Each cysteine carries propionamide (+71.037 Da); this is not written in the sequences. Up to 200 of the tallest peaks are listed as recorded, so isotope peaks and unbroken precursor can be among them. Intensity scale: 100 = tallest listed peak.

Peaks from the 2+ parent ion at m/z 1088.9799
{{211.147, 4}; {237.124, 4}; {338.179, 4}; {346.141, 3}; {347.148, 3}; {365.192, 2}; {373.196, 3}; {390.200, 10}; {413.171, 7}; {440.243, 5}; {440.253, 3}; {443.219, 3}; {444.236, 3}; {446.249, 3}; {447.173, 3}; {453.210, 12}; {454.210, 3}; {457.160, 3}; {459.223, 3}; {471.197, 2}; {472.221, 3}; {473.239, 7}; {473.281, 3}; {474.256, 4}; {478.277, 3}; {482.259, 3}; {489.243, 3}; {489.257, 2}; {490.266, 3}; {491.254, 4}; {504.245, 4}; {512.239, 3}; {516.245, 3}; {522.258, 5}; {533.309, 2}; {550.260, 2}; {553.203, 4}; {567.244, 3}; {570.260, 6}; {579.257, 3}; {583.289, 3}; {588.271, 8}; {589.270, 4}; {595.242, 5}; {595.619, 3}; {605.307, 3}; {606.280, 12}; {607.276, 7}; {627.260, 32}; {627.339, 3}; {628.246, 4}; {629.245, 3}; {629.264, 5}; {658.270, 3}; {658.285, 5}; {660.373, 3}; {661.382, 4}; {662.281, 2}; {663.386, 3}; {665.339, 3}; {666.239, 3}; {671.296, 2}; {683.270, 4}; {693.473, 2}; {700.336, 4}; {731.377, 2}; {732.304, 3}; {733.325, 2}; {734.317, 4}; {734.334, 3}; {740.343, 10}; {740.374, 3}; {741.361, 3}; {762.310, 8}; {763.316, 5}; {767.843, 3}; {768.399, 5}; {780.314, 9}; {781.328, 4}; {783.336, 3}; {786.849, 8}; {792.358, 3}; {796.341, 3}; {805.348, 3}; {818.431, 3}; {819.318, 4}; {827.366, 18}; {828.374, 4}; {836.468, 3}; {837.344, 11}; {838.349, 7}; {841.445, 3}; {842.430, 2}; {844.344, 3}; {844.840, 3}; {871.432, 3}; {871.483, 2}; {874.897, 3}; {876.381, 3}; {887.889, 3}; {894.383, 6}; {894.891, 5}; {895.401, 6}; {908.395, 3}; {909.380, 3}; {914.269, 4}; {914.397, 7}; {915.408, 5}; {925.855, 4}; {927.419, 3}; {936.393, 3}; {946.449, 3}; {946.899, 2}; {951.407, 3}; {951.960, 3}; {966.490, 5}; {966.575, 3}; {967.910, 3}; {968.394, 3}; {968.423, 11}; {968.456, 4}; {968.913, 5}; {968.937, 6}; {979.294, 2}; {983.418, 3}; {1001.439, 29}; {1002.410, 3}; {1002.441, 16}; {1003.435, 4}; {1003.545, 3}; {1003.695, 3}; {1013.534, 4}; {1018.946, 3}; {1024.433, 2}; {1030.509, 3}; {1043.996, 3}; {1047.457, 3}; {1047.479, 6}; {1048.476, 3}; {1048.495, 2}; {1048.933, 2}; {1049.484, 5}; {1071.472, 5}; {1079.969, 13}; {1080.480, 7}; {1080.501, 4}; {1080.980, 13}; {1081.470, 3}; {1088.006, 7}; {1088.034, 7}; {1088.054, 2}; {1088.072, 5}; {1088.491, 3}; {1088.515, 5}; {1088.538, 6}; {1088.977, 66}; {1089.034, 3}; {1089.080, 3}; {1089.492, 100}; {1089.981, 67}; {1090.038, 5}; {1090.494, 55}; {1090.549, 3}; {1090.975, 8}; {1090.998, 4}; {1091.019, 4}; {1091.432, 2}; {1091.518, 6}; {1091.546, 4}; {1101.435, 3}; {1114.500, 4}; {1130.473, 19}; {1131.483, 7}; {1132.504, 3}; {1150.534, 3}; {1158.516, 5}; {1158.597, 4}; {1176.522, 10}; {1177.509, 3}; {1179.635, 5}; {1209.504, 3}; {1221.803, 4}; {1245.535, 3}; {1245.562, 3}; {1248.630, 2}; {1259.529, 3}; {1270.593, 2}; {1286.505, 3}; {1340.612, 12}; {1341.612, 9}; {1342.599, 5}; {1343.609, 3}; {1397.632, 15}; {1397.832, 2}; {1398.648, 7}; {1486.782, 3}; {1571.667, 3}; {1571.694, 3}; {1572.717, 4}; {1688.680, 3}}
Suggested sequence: ELFTDCGPLESSSLCDYR
Assignment confidence: secure
Elemental formula: C92H141N23O34S2; Calculated mass: 2175.9453 Da; Precursor mass error: -0.0 ppm; Intensity explained: 36%; Backbone bonds with an ion: 14 of 17; Source protein: H(+)/Cl(-) exchange transporter 3 (CLCN3, P51790); Precursor neutral mass: 2175.945 Da
Peak assignments:
  338.18 y2
  453.21 y3
  627.26 y4
  740.34 y5
  827.37 y6
  914.40 y7
  1001.44 y8
  1130.47 y9
  1340.61 y11
  1397.63 y12
  1571.67 y13
  894.38 y15++
  967.91 y16++
  390.20 b3
  491.25 b4
  606.28 b5
  780.31 b6
  837.34 b7
  1047.48 b9
  1176.52 b10
  983.42 y8-H2O
  473.24 b4-H2O
  588.27 b5-H2O
  762.31 b6-H2O
  819.32 b7-H2O
  1158.52 b10-H2O
  1245.54 b11-H2O
  1079.97 precursor-H2O++
  1088.98 precursor++
  454.21 y3 isotope
  589.27 b5-H2O isotope
  763.32 b6-H2O isotope
  828.37 y6 isotope
  838.35 b7 isotope
  894.89 y15++ isotope
  915.41 y7 isotope
  1002.44 y8 isotope
  1048.48 b9 isotope
  1080.48 precursor-H2O++ isotope
  1080.98 precursor-H2O++ 2nd isotope
  1131.48 y9 isotope
  1341.61 y11 isotope

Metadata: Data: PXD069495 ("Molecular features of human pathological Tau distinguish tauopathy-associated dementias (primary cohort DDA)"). The sample was sourced from Homo sapiens. Sample details: material: cerebral cortex; clinical group: Alzheimer disease; extract: sarkosyl-insoluble fraction. Cleaved with trypsin. MS/MS acquired on timsTOF Pro.